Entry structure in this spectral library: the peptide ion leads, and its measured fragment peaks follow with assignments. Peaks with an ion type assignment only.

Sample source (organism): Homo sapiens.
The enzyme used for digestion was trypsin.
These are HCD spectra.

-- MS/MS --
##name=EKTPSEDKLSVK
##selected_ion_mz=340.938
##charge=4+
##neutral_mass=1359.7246
#1 129.102;100 = y(1)-H2O+
#2 240.134;62 = b(2)-H2O+
#3 147.113;57 = y(1)+
#4 333.213;48 = y(3)+
#5 130.086;45 = y(1)-NH3+
#6 400.729;40 = y(7)-H2O++
#7 446.297;30 = y(4)+
#8 345.214;20 = y(6)++
#9 453.250;16 = y(8)++
#10 689.417;15 = y(6)+
#11 246.181;12 = y(2)+
#12 574.388;10 = y(5)+
#13 287.700;9 = y(5)++
#14 428.286;8 = y(4)-H2O+
#15 279.185;7 = y(5)-NH3++
#16 438.234;7 = b(4)-H2O+
#17 258.145;6 = b(2)+
Confidence: high

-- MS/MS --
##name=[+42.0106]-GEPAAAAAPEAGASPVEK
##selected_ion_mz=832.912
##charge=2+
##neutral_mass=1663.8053
#1 984.493;100 = y(10)+
#2 681.331;51 = b(8)+
#3 472.278;51 = y(4)+
#4 1193.553;50 = b(14)+
#5 1055.531;35 = y(11)+
#6 1436.738;25 = y(16)+
#7 824.399;24 = prec-NH3++
#8 1126.574;23 = y(12)+
#9 823.904;13 = prec-H2O++
#10 783.391;12 = y(17)++
#11 1197.622;12 = y(13)+
#12 610.288;12 = b(7)+
#13 240.133;10 = int PAA
#14 129.102;9 = y(1)-H2O+
#15 276.156;9 = y(2)+
#16 758.409;8 = y(8)+
#17 559.311;8 = y(5)+
#18 539.253;8 = b(6)+
#19 592.270;7 = b(7)-H2O+
#20 511.249;7 = a(6)+
#21 521.238;7 = b(6)-H2O+
#22 258.145;7 = y(2)-H2O+
#23 147.113;6 = y(1)+
#24 285.156;5 = int AAAA
#25 211.072;5 = b(2)-H2O+
#26 130.087;3 = y(1)-NH3+
Confidence: high

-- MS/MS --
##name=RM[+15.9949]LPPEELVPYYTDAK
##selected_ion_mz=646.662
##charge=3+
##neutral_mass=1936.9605
#1 857.404;100 = y(7)+
#2 136.076;65 = Y immonium
#3 869.418;61 = b(7)+
#4 129.102;38 = y(1)-H2O+
#5 147.113;33 = y(1)+
#6 429.205;29 = y(7)++
#7 218.150;29 = y(2)+
#8 982.501;28 = b(8)+
#9 435.214;27 = b(7)++
#10 102.055;26 = E immonium
#11 233.128;24 = int PY-CO
#12 417.228;23 = b(3)+
#13 261.124;23 = int PY
#14 597.287;19 = y(5)+
#15 491.753;19 = b(8)++
#16 130.086;18 = y(1)-NH3+
#17 640.262;17 = int PYYTD
#18 201.124;16 = y(2)-NH3+
#19 434.225;16 = y(4)+
#20 740.378;16 = b(6)+
#21 805.426;13 = b(7)-CH4SO+
#22 760.347;12 = y(6)+
#23 424.185;11 = int PYY
#24 257.644;10 = b(4)++
#25 265.119;9 = int YT
#26 918.506;9 = b(8)-CH4SO+
#27 1081.577;8 = b(9)+
#28 453.196;8 = int PPEE
#29 541.287;7 = b(9)++
Confidence: high

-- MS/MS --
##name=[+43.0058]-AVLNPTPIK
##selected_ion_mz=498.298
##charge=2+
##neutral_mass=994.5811
#1 357.250;100 = y(3)+
#2 214.119;59 = b(2)+
#3 555.350;56 = y(5)+
#4 669.393;40 = y(6)+
#5 782.477;33 = y(7)+
#6 147.113;20 = y(1)+
#7 228.134;18 = int LN
#8 327.203;16 = b(3)+
#9 537.341;15 = y(5)-H2O+
#10 186.124;15 = a(2)+
#11 211.144;14 = int PI
#12 183.149;13 = int PI-CO
#13 458.297;13 = y(4)+
#14 171.113;13 = int PT-CO
#15 129.102;10 = y(1)-H2O+
#16 212.103;10 = int NP
#17 130.086;8 = y(1)-NH3+
#18 213.160;8 = int VL
#19 199.108;7 = int PT
#20 185.165;7 = int VL-CO
#21 881.542;7 = y(8)+
#22 651.383;7 = y(6)-H2O+
#23 409.244;6 = int PTPI
#24 652.369;5 = y(6)-NH3+
#25 260.197;5 = y(2)+
#26 440.288;5 = y(4)-H2O+
#27 339.239;4 = y(3)-H2O+
#28 764.467;4 = y(7)-H2O+
#29 181.097;4 = int PT-H2O
Confidence: high

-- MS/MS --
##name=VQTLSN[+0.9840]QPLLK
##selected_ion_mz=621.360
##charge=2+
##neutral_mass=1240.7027
#1 1014.591;100 = y(9)+
#2 228.136;54 = b(2)+
#3 800.457;51 = y(7)+
#4 470.338;39 = y(4)+
#5 913.542;31 = y(8)+
#6 211.110;25 = b(2)-NH3+
#7 147.114;18 = y(1)+
#8 329.184;17 = b(3)+
#9 562.824;16 = y(10)-H2O++
#10 129.104;16 = y(1)-H2O+
#11 311.174;11 = b(3)-H2O+
#12 713.428;11 = y(6)+
#13 130.087;11 = y(1)-NH3+
#14 260.199;10 = y(2)+
#15 612.359;9 = prec-H2O++
#16 200.141;9 = a(2)+
#17 498.795;8 = y(9)-H2O++
#18 324.232;8 = int PLL
#19 187.146;7 = int TL-CO
#20 173.130;6 = int LS-CO
#21 598.397;6 = y(5)+
#22 211.146;6 = int PL
#23 581.371;6 = y(5)-NH3+
#24 201.125;5 = int LS
#25 215.141;5 = int TL
#26 424.256;4 = b(4)-H2O+
#27 230.116;4 = int QT
#28 197.130;4 = int TL-H2O
Confidence: fairly high